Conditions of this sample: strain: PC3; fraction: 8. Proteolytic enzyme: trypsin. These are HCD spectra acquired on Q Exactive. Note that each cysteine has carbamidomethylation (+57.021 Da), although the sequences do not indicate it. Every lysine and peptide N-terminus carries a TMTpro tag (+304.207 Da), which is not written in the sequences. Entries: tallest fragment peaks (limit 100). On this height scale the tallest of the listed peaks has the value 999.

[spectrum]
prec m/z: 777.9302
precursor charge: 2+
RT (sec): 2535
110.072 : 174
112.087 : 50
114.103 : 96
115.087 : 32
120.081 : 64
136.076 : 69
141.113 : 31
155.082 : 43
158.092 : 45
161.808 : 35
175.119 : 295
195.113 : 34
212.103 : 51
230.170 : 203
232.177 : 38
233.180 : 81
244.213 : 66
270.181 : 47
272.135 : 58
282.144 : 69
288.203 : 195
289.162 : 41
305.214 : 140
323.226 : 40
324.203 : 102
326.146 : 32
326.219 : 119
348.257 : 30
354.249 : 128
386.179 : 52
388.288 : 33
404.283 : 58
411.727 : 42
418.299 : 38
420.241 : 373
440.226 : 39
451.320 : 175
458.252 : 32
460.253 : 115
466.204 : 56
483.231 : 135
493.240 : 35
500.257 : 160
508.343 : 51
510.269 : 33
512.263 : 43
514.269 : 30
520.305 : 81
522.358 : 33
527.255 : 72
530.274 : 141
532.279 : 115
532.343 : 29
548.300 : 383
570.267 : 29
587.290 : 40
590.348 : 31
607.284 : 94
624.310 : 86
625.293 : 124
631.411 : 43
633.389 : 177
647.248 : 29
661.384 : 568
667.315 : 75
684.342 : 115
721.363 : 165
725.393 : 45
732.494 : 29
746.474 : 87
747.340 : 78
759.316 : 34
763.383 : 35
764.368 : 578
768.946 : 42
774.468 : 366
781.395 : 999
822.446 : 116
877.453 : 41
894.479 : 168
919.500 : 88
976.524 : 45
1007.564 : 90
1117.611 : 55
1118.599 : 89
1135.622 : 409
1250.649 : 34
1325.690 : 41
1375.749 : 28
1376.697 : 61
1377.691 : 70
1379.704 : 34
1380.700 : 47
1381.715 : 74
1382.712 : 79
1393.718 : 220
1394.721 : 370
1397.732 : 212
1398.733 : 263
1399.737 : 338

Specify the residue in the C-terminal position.
R (arginine).

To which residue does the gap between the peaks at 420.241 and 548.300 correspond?
The residue matching the gap of 128.059 is glutamine (Q), residue mass 128.059.

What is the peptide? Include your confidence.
{"DQLLPPSPNNR": "very strong, 99%"}

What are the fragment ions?
112.09 Imm-R-NH3; 158.09 y1-NH3; 175.12 y1; 195.11 internal-PP; 212.10 internal-PN; 272.14 y2-NH3; 282.14 internal-PPS; 289.16 y2; 305.21 whole tag; 326.15 internal-PNN; 386.18 y3-NH3; 420.24 b1; 483.23 y4-NH3; 493.24 internal-PPSPN; 500.26 y4; 520.31 a2; 548.30 b2; 570.27 y5-NH3; 587.29 y5; 607.28 internal-PPSPNN; 633.39 a3; 661.38 b3; 667.32 y6-NH3; 684.34 y6; 746.47 a4; 763.38 y7-H2O; 764.37 y7-NH3; 774.47 b4; 781.40 y7; 877.45 y8-NH3; 894.48 y8; 1007.56 y9; 1117.61 y10-H2O; 1118.60 y10-NH3; 1135.62 y10

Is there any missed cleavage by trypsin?
No, none.